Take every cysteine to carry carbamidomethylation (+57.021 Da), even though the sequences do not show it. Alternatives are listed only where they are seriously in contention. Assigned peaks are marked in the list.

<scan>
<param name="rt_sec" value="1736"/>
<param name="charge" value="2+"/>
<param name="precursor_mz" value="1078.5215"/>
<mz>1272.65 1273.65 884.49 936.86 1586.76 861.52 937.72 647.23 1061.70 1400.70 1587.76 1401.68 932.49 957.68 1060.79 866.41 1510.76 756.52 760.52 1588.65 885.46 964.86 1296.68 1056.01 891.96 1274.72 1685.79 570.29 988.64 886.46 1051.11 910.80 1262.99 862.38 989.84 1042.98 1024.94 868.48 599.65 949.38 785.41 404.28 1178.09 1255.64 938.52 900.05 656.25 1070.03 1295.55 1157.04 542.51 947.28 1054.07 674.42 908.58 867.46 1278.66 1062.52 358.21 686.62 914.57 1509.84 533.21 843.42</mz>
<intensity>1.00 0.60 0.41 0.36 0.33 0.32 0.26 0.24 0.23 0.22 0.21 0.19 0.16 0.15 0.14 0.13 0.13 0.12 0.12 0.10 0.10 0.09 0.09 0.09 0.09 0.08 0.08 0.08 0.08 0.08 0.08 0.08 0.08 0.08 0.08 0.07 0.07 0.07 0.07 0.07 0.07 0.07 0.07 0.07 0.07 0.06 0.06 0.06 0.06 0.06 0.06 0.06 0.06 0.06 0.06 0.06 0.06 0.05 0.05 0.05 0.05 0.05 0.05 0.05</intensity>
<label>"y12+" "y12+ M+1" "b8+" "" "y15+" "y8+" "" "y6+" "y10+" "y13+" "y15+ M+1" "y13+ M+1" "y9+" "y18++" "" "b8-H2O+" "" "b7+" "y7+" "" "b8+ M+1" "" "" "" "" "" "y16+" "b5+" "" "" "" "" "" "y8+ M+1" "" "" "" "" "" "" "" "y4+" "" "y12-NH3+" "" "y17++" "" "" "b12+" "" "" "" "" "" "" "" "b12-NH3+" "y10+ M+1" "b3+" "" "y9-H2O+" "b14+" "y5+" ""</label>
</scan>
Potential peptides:
1. LEDLVGEQPNEATINEAASR, 99%
Chemical formula: C89H146N26O36
Precursor mass error: -5.0 ppm
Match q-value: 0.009
Observed mass: 2155.028 Da

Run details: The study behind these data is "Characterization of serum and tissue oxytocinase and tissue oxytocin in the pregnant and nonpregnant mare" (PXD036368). Source species: Equus caballus. Digestion protease: trypsin. Instrument | Orbitrap Fusion. Fragment tolerance: 0.5 m/z.